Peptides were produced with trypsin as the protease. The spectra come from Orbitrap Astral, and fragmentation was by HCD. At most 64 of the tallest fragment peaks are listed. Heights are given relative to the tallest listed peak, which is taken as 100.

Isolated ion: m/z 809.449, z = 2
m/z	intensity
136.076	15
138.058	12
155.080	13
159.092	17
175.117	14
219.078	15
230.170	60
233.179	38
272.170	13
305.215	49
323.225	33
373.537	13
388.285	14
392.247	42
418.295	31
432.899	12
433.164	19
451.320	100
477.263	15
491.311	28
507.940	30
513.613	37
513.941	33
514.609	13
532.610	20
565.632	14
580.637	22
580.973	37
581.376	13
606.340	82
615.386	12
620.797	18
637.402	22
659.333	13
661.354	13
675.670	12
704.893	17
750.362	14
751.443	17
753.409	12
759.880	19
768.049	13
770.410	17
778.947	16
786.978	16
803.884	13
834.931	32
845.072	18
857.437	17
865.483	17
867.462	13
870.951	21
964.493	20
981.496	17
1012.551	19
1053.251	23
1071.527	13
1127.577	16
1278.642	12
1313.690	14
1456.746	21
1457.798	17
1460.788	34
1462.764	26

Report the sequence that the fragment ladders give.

For the precursor at m/z 809.449 in charge state 2+, the neutral mass is 1616.883 Da.

y series, C-terminal end first, starting from the mass of water plus a proton (19.018):
y1 451.320: +432.302 = K(+304.21)
y2 637.402: +186.082 = W
y3 751.443: +114.041 = N
y4 865.483: +114.040 = N
y5 1012.551: +147.068 = F
y6 1127.577: +115.026 = D
From the last y ion up to MH+: 490.31 = a gap that may be S + V, after taking off the terminal +304.21 (this step gives no order)

Reading the b ions from the N-terminus, with a proton (1.007) as the start:
b1 392.247: +391.240 = S with the terminal +304.21
b2 491.311: +99.064 = V
b3 606.340: +115.029 = D
b4 753.409: +147.069 = F
b5 867.462: +114.053 = N
b6 981.496: +114.034 = N
What remains between the final b ion and the whole peptide (MH+, less water)? 618.38 = a gap that may be K(+304.21) + W (this step gives no order)

The match is the peptide [TMTpro]-SVDFNNWK[TMTpro]. Its calculated mass is 1616.881 Da.

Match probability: 0.99
Peak annotations: immonium W = 159.092; whole tag = 305.215; b1 = 392.247; y1 = 451.320; b2 = 491.311; b3 = 606.340; y2 = 637.402; y3 = 751.443; b4 = 753.409; y4 = 865.483; b5 = 867.462; b6 = 981.496; y5 = 1012.551; y6 = 1127.577